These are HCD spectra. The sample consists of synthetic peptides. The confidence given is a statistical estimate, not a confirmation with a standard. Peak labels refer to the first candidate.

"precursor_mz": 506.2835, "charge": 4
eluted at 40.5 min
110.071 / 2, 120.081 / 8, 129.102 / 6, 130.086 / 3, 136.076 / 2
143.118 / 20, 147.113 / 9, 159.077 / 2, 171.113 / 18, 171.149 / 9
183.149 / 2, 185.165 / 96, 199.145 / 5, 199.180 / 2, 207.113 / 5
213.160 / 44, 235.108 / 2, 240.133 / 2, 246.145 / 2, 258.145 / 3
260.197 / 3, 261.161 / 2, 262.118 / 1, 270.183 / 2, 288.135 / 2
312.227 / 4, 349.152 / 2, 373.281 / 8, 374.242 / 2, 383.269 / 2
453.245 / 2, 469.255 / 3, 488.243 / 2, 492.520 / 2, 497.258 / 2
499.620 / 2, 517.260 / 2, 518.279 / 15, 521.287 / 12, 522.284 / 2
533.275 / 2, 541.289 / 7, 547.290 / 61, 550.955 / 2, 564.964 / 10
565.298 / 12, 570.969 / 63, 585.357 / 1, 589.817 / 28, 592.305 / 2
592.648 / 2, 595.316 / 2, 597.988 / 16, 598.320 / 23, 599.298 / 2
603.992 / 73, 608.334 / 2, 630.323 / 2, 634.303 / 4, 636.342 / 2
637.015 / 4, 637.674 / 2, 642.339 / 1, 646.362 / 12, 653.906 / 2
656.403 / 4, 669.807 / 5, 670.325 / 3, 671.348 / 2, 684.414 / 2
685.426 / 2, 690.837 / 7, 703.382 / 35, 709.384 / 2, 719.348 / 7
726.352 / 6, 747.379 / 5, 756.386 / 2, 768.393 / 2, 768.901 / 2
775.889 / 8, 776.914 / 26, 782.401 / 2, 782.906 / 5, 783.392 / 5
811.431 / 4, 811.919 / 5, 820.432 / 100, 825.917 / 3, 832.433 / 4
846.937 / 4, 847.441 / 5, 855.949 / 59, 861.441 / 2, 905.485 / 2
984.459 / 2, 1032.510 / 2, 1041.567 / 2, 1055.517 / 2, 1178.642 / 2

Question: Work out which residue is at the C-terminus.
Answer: K, that is, lysine.

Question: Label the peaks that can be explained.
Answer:
147.11: y1
260.20: y2
373.28: y3
585.36: y5
656.40: y6
1041.57: y10
521.29: y10++
589.82: y11++
646.36: y12++
703.38: y13++
469.26: y13+++
776.91: y14++
518.28: y14+++
820.43: y15++
547.29: y15+++
855.95: y16++
570.97: y16+++
905.49: y17++
603.99: y17+++
453.25: y17++++
637.02: y18+++
213.16: b2
312.23: b3
383.27: b4
129.10: y1-H2O
130.09: y1-NH3
811.43: y15-H2O++
811.92: y15-NH3++
846.94: y16-H2O++
847.44: y16-NH3++
185.17: a2
143.12: internal VA-CO
159.08: internal AS
171.11: internal VA
171.15: internal VV-CO
199.15: internal VV
207.11: internal SF-CO
235.11: internal SF
240.13: internal VAS-H2O
258.15: internal VAS
262.12: internal FN
270.18: internal VVA
349.15: internal SFN
110.07: immonium H
120.08: immonium F

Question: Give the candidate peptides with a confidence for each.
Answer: LVVASFNIHGGRDAPDLLK
Confidence: 99%
Next best: none close